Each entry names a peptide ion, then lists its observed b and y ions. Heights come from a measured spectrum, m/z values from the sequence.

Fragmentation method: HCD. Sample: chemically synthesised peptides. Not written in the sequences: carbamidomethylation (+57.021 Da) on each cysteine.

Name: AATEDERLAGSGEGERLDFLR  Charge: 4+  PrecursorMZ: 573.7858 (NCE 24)
143.081, 15 [b2]
175.119, 1 [y1]
244.129, 3 [b3]
373.172, 1 [b4]
387.175, 1 [b7 2+]
397.875, 1 [y10 3+]
410.245, 1 [y6 2+]
426.886, 1 [y11 3+]
435.271, 2 [y3]
443.717, 1 [b8 2+]
445.893, 1 [y12 3+]
469.572, 1 [y13 3+]
479.235, 1 [b9 2+]
488.199, 1 [b5]
503.277, 2 [y8 2+]
507.746, 1 [b10 2+]
550.298, 1 [y4]
551.262, 1 [b11 2+]
559.301, 1 [y15 3+]
567.799, 1 [y9 2+]
596.309, 3 [y10 2+]
602.315, 15 [y16 3+]
639.826, 2 [y11 2+]
640.657, 24 [y17 3+]
644.294, 1 [b13 2+]
663.382, 1 [y5]
668.336, 13 [y12 2+]
683.671, 27 [y18 3+]
703.855, 4 [y13 2+]
717.354, 100 [y19 3+]
741.033, 14 [y20 3+]
760.397, 1 [y14 2+]
773.342, 1 [b7]
886.427, 1 [b8]

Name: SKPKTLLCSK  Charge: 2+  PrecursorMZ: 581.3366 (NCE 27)
147.113, 10 [y1]
216.134, 34 [b2]
234.145, 5 [y2]
394.175, 3 [y3]
464.768, 6 [b8 2+]
473.773, 80 [y8 2+]
507.260, 4 [y4]
537.821, 3 [y9 2+]
620.344, 3 [y5]
721.391, 17 [y6]
849.486, 6 [y7]
928.528, 5 [b8]
946.539, 100 [y8]

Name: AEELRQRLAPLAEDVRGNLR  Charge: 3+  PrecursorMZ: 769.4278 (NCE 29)
175.119, 25 [y1]
357.722, 100 [y6 2+]
415.236, 15 [y7 2+]
442.241, 4 [b7 2+]
459.267, 7 [y4]
534.301, 5 [b9 2+]
599.315, 5 [b5]
620.344, 6 [y11 2+]
639.370, 5 [b11 2+]
655.862, 3 [y12 2+]
674.888, 4 [b12 2+]
712.404, 7 [y13 2+]
714.437, 25 [y6]
727.373, 3 [b6]
739.410, 18 [b13 2+]
796.923, 78 [b14 2+]
829.464, 6 [y7]
846.457, 7 [b15 2+]
854.484, 6 [y15 2+]
1010.040, 4 [b18 2+]
1066.582, 10 [b19 2+]
1067.596, 4 [b9]
1592.839, 7 [b14]

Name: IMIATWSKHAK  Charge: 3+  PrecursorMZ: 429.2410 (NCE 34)
147.113, 62 [y1]
218.150, 15 [y2]
245.132, 47 [b2]
355.209, 37 [y3]
378.711, 25 [y6 2+]
429.253, 100 [b4]
464.754, 41 [y8 2+]
483.304, 8 [y4]
521.296, 21 [y9 2+]
570.336, 42 [y5]
586.816, 12 [y10 2+]
756.415, 26 [y6]
857.463, 35 [y7]
928.500, 49 [y8]